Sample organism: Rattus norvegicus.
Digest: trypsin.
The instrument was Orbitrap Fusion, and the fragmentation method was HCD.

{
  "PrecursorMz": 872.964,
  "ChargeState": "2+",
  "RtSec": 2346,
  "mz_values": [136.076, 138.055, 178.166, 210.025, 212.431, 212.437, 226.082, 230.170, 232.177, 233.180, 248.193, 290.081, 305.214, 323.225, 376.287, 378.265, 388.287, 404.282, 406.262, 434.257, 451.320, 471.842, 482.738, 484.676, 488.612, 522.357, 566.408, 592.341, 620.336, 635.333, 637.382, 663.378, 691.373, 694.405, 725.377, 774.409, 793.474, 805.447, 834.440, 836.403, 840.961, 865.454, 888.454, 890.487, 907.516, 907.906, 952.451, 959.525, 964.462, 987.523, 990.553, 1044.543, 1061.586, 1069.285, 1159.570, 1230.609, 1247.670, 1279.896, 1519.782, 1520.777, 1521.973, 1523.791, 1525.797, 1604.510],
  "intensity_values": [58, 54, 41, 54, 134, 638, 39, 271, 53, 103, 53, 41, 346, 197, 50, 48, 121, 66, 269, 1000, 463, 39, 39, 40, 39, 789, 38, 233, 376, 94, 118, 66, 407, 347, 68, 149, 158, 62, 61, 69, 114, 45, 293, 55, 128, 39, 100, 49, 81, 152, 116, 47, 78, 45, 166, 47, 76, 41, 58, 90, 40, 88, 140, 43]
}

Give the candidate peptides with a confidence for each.
1. (tmtpro)-EWAM(ox)NVGDAK(tmtpro): 0.99

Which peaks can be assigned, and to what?
451.320 is y1; 522.357 is y2; 637.382 is y3; 694.405 is y4; 793.474 is y5; 907.516 is y6; 434.257 is b1; 620.336 is b2; 691.373 is b3; 952.451 is b5; 890.487 is y6-NH3; 990.553 is y7-CH4SO; 1061.586 is y8-CH4SO; 1247.670 is y9-CH4SO; 774.409 is b4-CH4SO; 888.454 is b5-CH4SO; 987.523 is b6-CH4SO; 1044.543 is b7-CH4SO; 1159.570 is b8-CH4SO; 1230.609 is b9-CH4SO; 406.262 is a1; 592.341 is a2; 663.378 is a3; 840.961 is precursor-CH4SO++; 305.214 is cleaved tag

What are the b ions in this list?
b1, b2, b3 and b5.